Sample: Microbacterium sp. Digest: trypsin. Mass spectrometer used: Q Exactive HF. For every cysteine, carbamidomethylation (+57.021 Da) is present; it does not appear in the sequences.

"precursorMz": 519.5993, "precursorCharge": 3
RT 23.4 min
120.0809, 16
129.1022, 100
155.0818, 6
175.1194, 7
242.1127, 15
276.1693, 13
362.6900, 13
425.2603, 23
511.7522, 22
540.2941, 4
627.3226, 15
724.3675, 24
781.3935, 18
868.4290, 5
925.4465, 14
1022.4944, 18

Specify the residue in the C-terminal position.
Arginine, written R.

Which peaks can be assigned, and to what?
175.1194 y1
425.2603 y3
540.2941 y4
627.3226 y5
724.3675 y6
362.6900 y6 2+
781.3935 y7
868.4290 y8
925.4465 y9
1022.4944 y10
511.7522 y10 2+
276.1693 b2
155.0818 internal-PG
242.1127 internal-PGS
120.0809 imm F

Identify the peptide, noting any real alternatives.
#1 FKGTTPGSGPSDHLR	99%

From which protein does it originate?
DNA polymerase III subunit gamma/tau (dnaX, A0A4Y4B545, Microbacterium maritypicum), residues 539 to 553; it is shared, with other genes numbering 1.

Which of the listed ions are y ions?
y1, y3, y4, y5, y6, y7, y8, y9 and y10.

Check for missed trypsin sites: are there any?
1 missed, following K2.

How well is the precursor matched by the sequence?
A theoretical m/z of 519.5987 puts the error at +1.1 ppm.